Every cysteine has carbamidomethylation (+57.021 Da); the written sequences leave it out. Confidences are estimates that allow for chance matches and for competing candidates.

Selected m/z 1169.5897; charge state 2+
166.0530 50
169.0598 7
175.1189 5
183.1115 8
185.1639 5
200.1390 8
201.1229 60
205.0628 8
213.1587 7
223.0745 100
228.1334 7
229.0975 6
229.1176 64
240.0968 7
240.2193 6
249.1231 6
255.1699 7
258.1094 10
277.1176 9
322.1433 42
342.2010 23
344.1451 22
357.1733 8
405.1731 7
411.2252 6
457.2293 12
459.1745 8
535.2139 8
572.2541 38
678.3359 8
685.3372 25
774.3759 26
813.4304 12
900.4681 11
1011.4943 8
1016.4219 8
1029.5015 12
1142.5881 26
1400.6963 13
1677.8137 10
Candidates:
1. DLIDDLKSELSGNFEQVIVGM[+15.9949]	0.90
PTMs: oxidation on M21
Elemental formula: C101H164N24O37S
Error: +10.2 ppm
Intensity explained: 88%
Bonds covered: 14 of 20
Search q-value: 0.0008
Protein match: Annexin A4 (ANXA4, P09525)
Measured neutral mass: 2337.165 Da
Specificity: one end was not made by the enzyme
Stretches of unproven order: D1-L2, S11-N13, E15-I18
Fragment ions:
166.0530 50 y_1
169.0598 7 ?
175.1189 5 ?
183.1115 8 ?
185.1639 5 internal VI-CO
200.1390 8 internal QV-CO
201.1229 60 a_2
205.0628 8 y_2-H2O
213.1587 7 internal VI
223.0745 100 y_2
228.1334 7 internal QV
229.0975 6 ?
229.1176 64 b_2
240.0968 7 internal EQ-H2O
240.2193 6 ?
249.1231 6 internal FE-CO
255.1699 7 ?
258.1094 10 internal EQ
277.1176 9 internal FE
322.1433 42 y_3
342.2010 23 b_3
344.1451 22 internal IDD
357.1733 8 internal EQV
405.1731 7 internal FEQ
411.2252 6 ?
457.2293 12 b_4
459.1745 8 ?
535.2139 8 ?
572.2541 38 b_5
678.3359 8 ?
685.3372 25 b_6
774.3759 26 b_14^2
813.4304 12 b_7
900.4681 11 b_8
1011.4943 8 b_9-H2O
1016.4219 8 ?
1029.5015 12 b_9
1142.5881 26 b_10
1400.6963 13 b_13
1677.8137 10 ?

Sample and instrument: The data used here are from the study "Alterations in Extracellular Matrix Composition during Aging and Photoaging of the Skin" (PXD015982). Sampled organism(s): Homo sapiens. Conditions of this sample: material: skin, forearm (sun-exposed); extract: cellular fraction (NaCl/CHAPS). enzyme=trypsin. Measurements were performed with LTQ Orbitrap Velos as the instrument.